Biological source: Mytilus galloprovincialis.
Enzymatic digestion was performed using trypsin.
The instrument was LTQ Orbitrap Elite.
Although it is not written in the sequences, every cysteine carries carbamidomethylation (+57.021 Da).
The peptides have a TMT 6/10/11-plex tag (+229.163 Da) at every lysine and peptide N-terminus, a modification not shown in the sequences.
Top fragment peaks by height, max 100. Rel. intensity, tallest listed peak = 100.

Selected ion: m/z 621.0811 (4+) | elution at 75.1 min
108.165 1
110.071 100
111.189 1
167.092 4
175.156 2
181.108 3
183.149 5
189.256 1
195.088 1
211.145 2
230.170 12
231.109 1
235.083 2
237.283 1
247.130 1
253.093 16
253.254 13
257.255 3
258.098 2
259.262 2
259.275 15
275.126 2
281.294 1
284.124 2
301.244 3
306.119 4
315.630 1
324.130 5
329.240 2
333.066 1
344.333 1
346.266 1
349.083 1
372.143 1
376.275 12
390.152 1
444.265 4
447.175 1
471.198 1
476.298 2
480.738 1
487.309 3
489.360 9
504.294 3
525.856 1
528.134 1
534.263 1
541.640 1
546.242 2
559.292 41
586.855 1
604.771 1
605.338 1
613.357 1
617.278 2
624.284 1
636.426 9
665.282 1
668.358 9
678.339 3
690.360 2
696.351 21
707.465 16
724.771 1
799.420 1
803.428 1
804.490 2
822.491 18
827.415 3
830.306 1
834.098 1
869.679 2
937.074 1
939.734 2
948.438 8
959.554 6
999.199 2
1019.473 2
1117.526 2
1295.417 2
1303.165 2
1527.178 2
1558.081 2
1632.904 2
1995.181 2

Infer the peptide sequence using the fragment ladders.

Given a precursor m/z of 621.0811 and a charge of 4+, the neutral mass equals 2480.295 Da.

y ladder, starting at 19.018 for water plus a proton, read from the C-terminus:
y1 376.275: +357.257 = K(+229.16)
y2 489.360: +113.085 = L/I
y3 636.426: +147.066 = F
y4 707.465: +71.039 = A
y5 822.491: +115.026 = D
y6 959.554: +137.063 = H
Subtracting the last y ion from MH+: 1521.75 = a stretch that the mass alone does not identify

With a proton (1.007) as the starting point, the b ladder from the N-terminus reads:
b1 329.240: +328.233 = V with the terminal +229.16
b2 444.265: +115.025 = D
b3 559.292: +115.027 = D
b4 696.351: +137.059 = H
b6 948.438: +252.087 = a gap (could be D + H, in either order)
b7 1019.473: +71.035 = A

Given the precursor mass, the b ion at 1019.473 and the y ion at 959.554 break bonds that are 503.28 apart: a stretch that the mass alone does not identify

Reading, N- to C-terminus: VDDH[252.087]A[503.28]HDAFLK (unresolved stretches are given as masses). Read L as L or I.

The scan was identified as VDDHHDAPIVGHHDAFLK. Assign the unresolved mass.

252.087 = HD (calculated 252.086)
503.28 = PIVGH (calculated 503.286)
Calculated mass 2480.297 Da; observed 2480.295 Da.

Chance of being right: 0.99
Identified fragments:
y1 376.275
y2 489.360
y3 636.426
y4 707.465
y5 822.491
y6 959.554
b1 329.240
b2 444.265
b3 559.292
b4 696.351
b6 948.438
b7 1019.473
b4-18 678.339
a1 301.244
a4 668.358
int(GH-28) 167.092
int(PI-28) 183.149
int(GH) 195.088
int(PI) 211.145
int(HH-28) 247.130
int(DH) 253.093
int(HH) 275.126
int(DAP) 284.124
int(HDA) 324.130
int(DHH) 390.152
int(GHHD) 447.175
int(HDAF) 471.198
int(PIVGH) 504.294
imm H 110.071
tag ion 230.170